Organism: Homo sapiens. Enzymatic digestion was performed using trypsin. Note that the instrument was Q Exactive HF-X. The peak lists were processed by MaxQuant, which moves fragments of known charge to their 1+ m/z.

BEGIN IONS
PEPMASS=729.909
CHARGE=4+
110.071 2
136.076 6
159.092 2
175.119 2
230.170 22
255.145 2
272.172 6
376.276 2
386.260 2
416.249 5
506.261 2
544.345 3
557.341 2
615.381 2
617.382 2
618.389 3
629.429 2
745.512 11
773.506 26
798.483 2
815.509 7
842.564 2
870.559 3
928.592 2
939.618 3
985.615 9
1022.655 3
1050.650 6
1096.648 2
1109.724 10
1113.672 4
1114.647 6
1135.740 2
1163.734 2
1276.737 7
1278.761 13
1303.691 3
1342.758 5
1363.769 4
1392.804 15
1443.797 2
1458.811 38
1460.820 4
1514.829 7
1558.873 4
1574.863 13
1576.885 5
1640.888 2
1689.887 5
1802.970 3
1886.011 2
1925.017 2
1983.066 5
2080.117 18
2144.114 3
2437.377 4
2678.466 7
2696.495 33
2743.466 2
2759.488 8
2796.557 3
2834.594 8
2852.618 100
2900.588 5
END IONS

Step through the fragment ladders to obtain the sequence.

With a charge of 4+, the precursor at m/z 729.909 amounts to 2915.607 Da as a neutral molecule.

The y ions, taken from the C-terminus, build up from water plus a proton (19.018):
y1 175.119: +156.101 = R
y2 272.172: +97.053 = P
y3 629.429: +357.257 = K(+229.16)
y4 815.509: +186.080 = W
y5 928.592: +113.083 = L/I
y6 985.615: +57.023 = G
y7 1113.672: +128.057 = Q
y8 1276.737: +163.065 = Y
y9 1363.769: +87.032 = S
y10 1460.820: +97.051 = P
y11 1574.863: +114.043 = N
y12 1689.887: +115.024 = D
y13 1802.970: +113.083 = L/I
y? 2144.114: +341.144 = a gap, left open
What remains between the final y ion and the whole peptide (MH+)? 772.50 = a gap that may be K(+229.16) + W, after taking off the terminal +229.16 (this step gives no order)

b series, read from the N-terminus, starting from a proton (1.007):
b1 416.249: +415.242 = W with the terminal +229.16
b2 773.506: +357.257 = K(+229.16)
b3 870.559: +97.053 = P
b5 1114.647: +244.088 = a gap that may be D + E, or M(+15.99) + P (this step gives no order)
b7 1342.758: +228.111 = a gap that may be D + L/I, or E + V, or M + P (this step gives no order)
b? 1640.888: +298.130 = a gap, left open

What the steps support is [TMT6plex]-WK[TMT6plex]P[244.088]LDNPSYQGLWK[TMT6plex]PR; they leave the rest open. I and L are not distinguished.

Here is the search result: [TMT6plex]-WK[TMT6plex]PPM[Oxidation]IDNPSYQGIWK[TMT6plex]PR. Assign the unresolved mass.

The gap of 244.088 is PM[Oxidation], calculated 244.088.
Peptide mass: 2915.609 Da (calculated).

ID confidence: 0.99
Annotated peaks: 175.12 is y1 | 272.17 is y2 | 629.43 is y3 | 815.51 is y4 | 928.59 is y5 | 985.62 is y6 | 1113.67 is y7 | 557.34 is y7++ | 1276.74 is y8 | 1363.77 is y9 | 1460.82 is y10 | 1574.86 is y11 | 1689.89 is y12 | 1802.97 is y13 | 2144.11 is y16 | 416.25 is b1 | 773.51 is b2 | 870.56 is b3 | 1114.65 is b5 | 1342.76 is b7 | 1640.89 is b10 | 255.15 is y2-NH3 | 798.48 is y4-NH3 | 1443.80 is y10-NH3 | 1886.01 is y14-CH4SO | 1983.07 is y15-CH4SO | 2080.12 is y16-CH4SO | 2437.38 is y17-CH4SO | 1050.65 is b5-CH4SO | 1163.73 is b6-CH4SO | 1278.76 is b7-CH4SO | 1392.80 is b8-CH4SO | 1576.89 is b10-CH4SO | 745.51 is a2 | 842.56 is a3 | 1458.81 is precursor++ | 136.08 is imm(Y) | 159.09 is imm(W) | 230.17 is whole tag